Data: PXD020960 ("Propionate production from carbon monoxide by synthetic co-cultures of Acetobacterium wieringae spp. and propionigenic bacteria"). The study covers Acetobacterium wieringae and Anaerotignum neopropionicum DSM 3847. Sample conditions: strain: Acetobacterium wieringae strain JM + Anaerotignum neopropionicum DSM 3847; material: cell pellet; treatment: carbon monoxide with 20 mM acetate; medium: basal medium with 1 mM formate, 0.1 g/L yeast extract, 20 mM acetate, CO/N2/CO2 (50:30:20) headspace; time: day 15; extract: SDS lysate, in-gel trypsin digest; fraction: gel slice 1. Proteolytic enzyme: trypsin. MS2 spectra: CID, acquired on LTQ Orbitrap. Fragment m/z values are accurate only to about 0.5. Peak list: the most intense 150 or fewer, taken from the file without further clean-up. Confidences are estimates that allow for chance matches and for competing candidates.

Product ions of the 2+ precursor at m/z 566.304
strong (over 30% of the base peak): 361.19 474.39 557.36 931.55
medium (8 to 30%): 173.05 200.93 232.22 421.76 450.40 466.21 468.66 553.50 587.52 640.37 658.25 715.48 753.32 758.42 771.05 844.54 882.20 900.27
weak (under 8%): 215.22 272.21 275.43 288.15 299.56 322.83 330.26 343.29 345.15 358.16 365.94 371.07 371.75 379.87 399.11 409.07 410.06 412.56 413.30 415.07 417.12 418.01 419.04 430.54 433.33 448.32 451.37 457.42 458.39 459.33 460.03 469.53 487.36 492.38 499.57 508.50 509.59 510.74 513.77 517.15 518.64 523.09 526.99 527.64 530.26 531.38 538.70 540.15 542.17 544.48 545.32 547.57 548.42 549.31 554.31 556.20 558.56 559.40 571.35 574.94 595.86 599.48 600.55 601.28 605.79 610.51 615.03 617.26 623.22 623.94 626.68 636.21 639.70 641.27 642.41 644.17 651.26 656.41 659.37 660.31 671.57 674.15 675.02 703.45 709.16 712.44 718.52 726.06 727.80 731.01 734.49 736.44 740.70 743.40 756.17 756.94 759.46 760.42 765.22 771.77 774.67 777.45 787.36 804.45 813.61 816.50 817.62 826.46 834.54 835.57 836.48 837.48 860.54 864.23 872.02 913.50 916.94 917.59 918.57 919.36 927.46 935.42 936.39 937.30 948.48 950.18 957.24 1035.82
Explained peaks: 232.22 is y2+; 361.19 is y3+; 474.39 is y4+; 587.52 is y5+; 715.48 is y6+; 844.54 is y7+; 931.55 is y8+; 466.21 is y8++; 200.93 is b2+; 288.15 is b3+; 417.12 is b4+; 658.25 is b6+; 913.50 is y8-H2O+; 640.37 is b6-H2O+; 753.32 is b7-H2O+; 173.05 is a2+; 557.36 is prec-H2O++; 659.37 is b6+ isotope
Assignment: SISEQIIEGR (0.99)
PTMs: none; Molecular formula: C47H82N14O18; Calculated mass: 1130.5932 Da; Bond coverage: 7 of 9; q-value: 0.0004; Protein match: Elongation factor G (fusA_2, A0A1F2PEN7); Residues: 680-689; Organism: Acetobacterium wieringae; Order not fixed by the main ion series: S1-I2, G9-R10